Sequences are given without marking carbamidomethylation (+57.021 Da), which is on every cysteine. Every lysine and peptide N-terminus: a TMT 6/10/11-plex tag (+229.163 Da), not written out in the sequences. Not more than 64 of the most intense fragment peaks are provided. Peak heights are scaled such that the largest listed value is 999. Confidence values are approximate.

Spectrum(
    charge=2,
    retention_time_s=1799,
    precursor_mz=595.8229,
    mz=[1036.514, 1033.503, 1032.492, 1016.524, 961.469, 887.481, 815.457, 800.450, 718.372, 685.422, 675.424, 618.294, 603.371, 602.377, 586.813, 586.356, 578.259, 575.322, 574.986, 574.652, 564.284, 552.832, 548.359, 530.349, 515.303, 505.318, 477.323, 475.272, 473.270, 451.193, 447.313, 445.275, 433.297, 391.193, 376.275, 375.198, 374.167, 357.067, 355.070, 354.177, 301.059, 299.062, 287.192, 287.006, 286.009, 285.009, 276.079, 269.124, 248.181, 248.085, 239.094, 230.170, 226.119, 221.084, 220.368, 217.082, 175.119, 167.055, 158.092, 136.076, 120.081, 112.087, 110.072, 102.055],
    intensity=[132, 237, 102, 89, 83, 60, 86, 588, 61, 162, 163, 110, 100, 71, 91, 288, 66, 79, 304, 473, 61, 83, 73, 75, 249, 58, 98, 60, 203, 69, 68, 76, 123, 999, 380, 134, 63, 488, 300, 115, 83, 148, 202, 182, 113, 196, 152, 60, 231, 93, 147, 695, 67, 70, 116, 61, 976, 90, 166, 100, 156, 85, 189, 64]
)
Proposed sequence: GWIVDSER
How sure: very high, 99%
Mods: only the fixed ones | Calculated monoisotopic mass: 1189.6294 Da | Mass error: +1.5 ppm | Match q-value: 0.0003 | Specificity: one end was not made by the enzyme
Peak labels: 102.055 is imm. E, 112.087 is imm. R-NH3, 158.092 is y1-NH3, 175.119 is y1, 230.170 is whole tag, 287.192 is b1, 374.167 is y3-NH3, 391.193 is y3, 445.275 is a2, 473.270 is b2, 586.356 is b3, 586.813 is precursor-H2O++, 685.422 is b4, 718.372 is y6, 800.450 is b5, 887.481 is b6, 1016.524 is b7

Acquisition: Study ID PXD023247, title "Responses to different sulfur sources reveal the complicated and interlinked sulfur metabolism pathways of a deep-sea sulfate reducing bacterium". The material is from Oceanidesulfovibrio marinus. Sample details: run type: fraction series; strain: CS1; material: cells. Digestion protease: trypsin. The instrument was Q Exactive Plus, and the fragmentation method was HCD.